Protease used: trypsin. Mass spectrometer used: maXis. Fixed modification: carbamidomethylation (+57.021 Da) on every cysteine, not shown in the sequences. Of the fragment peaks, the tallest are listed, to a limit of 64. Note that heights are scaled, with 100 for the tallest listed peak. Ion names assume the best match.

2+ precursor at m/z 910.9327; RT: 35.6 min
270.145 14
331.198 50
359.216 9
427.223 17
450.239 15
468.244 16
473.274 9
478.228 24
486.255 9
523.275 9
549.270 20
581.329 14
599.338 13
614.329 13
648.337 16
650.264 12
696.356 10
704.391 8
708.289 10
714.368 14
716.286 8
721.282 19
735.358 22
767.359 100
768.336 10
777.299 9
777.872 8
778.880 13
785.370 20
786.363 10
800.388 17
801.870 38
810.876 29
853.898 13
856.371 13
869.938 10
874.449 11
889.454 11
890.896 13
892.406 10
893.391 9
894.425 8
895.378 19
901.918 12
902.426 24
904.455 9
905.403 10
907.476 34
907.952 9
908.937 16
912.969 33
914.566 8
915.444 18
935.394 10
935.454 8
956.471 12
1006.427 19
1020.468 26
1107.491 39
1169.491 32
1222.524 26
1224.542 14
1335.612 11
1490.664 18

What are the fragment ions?
331.198	y3
478.228	y4
549.270	y5
648.337	y6
892.406	y8
1020.468	y10
1107.491	y11
1222.524	y12
1335.612	y13
767.359	y15++
810.876	y16++
486.255	b5
599.338	b6
714.368	b7
1490.664	b15
956.471	y10-CH4SO
735.358	y15-CH4SO++
801.870	y16-H2O++
270.145	b3-H2O
468.244	b5-H2O
581.329	b6-H2O
696.356	b7-H2O
901.918	p-H2O++
902.426	p-NH3++

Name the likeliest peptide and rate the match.
ISSPTLDSGADEVAM[+15.9949]PSK
Certainty: 0.99
Also possible: none

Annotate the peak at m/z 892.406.
The signal at m/z 892.406 is annotated y8: the last 8 residues (DEVAMPSK), charge 1+.

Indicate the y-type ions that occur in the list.
y3, y4, y5, y6, y8, y10, y11, y12, y13, y15 and y16.

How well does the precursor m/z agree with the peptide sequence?
Since the calculated m/z is 910.9328, the error works out to -0.1 ppm.